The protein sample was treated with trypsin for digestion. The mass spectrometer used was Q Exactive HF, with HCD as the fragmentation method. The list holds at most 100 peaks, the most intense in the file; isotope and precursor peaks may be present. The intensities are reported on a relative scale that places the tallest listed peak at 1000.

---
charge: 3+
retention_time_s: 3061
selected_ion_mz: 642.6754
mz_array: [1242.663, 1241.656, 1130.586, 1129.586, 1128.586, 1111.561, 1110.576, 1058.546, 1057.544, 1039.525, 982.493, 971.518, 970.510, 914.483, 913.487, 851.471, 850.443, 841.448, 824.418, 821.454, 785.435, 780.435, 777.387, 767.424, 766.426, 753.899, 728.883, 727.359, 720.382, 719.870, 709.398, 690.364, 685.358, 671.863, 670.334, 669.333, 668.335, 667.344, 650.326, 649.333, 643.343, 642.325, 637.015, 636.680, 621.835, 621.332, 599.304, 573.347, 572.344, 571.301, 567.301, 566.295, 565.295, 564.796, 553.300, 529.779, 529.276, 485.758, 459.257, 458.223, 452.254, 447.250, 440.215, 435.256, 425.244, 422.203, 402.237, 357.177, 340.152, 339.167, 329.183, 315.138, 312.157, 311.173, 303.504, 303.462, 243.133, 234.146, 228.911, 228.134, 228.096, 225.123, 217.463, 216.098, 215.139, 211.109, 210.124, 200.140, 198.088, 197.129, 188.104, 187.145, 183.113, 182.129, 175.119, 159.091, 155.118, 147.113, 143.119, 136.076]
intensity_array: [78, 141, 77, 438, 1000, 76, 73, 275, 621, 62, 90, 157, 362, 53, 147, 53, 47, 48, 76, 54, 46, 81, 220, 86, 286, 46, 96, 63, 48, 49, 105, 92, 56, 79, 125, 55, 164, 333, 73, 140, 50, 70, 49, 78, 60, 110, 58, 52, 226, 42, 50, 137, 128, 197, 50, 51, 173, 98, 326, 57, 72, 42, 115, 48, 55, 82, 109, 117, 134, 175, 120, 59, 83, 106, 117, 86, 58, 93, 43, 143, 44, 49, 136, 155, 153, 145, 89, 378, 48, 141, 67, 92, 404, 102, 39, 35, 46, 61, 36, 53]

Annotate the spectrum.
y1 +K (147.113), y2 +S (234.146), y4 +PA (402.237), y5 +G (459.257), y6 +L (572.344), y7 +H (709.398), y8 +G (766.426), y9 +F (913.487), y10 +G (970.510), y10++ (485.758), y11 +S (1057.544), y11++ (529.276), y12 +A (1128.586), y12++ (564.796), y13 +I (1241.656), y13++ (621.332), y14++ +T (671.863), y15++ +N (728.883), y16++ +I (785.435), b2 +QV (228.134), b3 +E (357.177), b6 +INT (685.358), y11-H2O (1039.525), y12-H2O (1110.576), y12-NH3 (1111.561), y15-H2O++ (719.870), y15-NH3++ (720.382), y17-NH3++ (841.448), b2-H2O (210.124), b2-NH3 (211.109), b3-H2O (339.167), b3-NH3 (340.152), b4-H2O (452.254), b5-H2O (566.295), b6-H2O (667.344), b6-NH3 (668.335), b7-H2O (780.435), b8-H2O (851.471), b15-H2O++ (753.899), a2 (200.140), a3 (329.183), parent-H2O+++ (636.680), int(TI-CO) (187.145), int(NT-CO) (188.104), int(TI-H2O) (197.129), int(NT-H2O) (198.088), int(TI) (215.139), int(NT) (216.098), int(EI-H2O) (225.123), int(EI) (243.133), int(EINT) (458.223), y11++ isotope (529.779), y12++ isotope (565.295), b5-H2O isotope (567.301), y6 isotope (573.347), y13++ isotope (621.835), parent-H2O+++ isotope (637.015), b6-NH3 isotope (669.333), y8 isotope (767.424), y9 isotope (914.483), y10 isotope (971.518), y11 isotope (1058.546), y12 isotope (1129.586), y12 2nd isotope (1130.586), y13 isotope (1242.663)

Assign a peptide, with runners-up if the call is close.
1. QVEINTIASGFGHLGPASK, confident, 99%

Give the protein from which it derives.
Glutathione synthetase (Gss2, Q86B44), residues 218 to 236.

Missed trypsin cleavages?
None.

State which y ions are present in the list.
y1, y2, y4, y5, y6, y7, y8, y9, y10, y11, y12, y13, y14, y15 and y16.

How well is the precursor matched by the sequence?
Since the calculated m/z is 642.6742, the error works out to +1.9 ppm.